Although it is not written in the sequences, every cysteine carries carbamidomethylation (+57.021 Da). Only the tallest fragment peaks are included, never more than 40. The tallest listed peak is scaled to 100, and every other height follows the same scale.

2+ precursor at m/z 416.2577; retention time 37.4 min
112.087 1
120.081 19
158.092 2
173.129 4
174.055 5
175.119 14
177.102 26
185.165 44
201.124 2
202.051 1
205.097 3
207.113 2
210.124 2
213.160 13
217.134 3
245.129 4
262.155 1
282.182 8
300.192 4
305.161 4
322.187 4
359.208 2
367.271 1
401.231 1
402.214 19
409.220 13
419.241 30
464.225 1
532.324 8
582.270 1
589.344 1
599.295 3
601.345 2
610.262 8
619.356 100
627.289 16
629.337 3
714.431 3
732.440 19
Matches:
1. VLSIPFR (0.99)
Matched intensity: 77%
Cleavages seen: 6 of 6
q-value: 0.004
Measured neutral mass: 830.501 Da
Peptide ends: one end was not made by the enzyme
Order not shown by the fragments: none
Fragment assignments: 112.087 = R-NH3 immonium, 120.081 = F immonium, 158.092 = y1-NH3, 173.129 = int(LS-CO), 175.119 = y1, 185.165 = a2, 201.124 = int(LS), 213.160 = b2, 217.134 = int(PF-CO), 245.129 = int(PF), 282.182 = b3-H2O, 300.192 = b3, 305.161 = y2-NH3, 322.187 = y2, 401.231 = y3-H2O, 402.214 = y3-NH3, 419.241 = y3, 532.324 = y4, 601.345 = y5-H2O, 619.356 = y5, 714.431 = y6-H2O, 732.440 = y6

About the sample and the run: The sample was sourced from Ferrimicrobium acidiphilum DSM 19497. Experimental condition: strain: DSM 19497; material: cells. Peptides were produced with trypsin as the protease. Instrument: Orbitrap Fusion, HCD.